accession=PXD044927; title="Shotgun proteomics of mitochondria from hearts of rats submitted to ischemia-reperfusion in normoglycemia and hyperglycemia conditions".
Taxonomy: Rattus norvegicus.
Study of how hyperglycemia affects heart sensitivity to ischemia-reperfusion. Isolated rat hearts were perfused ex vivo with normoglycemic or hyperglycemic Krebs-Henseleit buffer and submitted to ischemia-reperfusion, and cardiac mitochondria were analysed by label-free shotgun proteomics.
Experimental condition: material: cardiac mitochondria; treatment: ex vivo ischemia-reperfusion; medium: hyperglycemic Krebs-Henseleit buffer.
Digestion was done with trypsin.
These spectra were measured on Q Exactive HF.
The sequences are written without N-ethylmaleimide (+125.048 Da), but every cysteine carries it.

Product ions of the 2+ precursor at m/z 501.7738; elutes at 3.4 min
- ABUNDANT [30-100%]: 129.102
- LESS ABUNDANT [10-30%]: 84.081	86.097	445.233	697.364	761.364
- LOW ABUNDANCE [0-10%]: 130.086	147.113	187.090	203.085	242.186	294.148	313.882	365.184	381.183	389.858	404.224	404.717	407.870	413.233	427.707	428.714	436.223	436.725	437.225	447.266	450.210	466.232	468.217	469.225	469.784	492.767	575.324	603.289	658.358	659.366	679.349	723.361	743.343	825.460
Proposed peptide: IKGTHTAM[+15.9949]K 99%
PTMs: oxidation on M8; Formula: C42H75N13O13S; Calculated monoisotopic mass: 1001.5328 Da; Intensity explained: 74%; Bond coverage: 7 of 8; Order not fixed by the main ion series: G3-T4
Peak annotations: y1-H2O at 129.10 | y7-CH4SO at 697.36 | immonium L/I at 86.10 | y7 at 761.36 | y8++ at 445.23 | immonium K-NH3 at 84.08 | y8-CH4SO++ at 413.23 | y1 at 147.11 | b2 at 242.19 | y8-CH4SO at 825.46 | y2 at 294.15 | b8++ at 428.71 | y4 at 466.23 | y3 at 365.18 | y1-NH3 at 130.09 | y8-H2O++ at 436.22 | y7++ at 381.18 | y7-H2O at 743.34 | y5 at 603.29 | prec-H2O++ at 492.77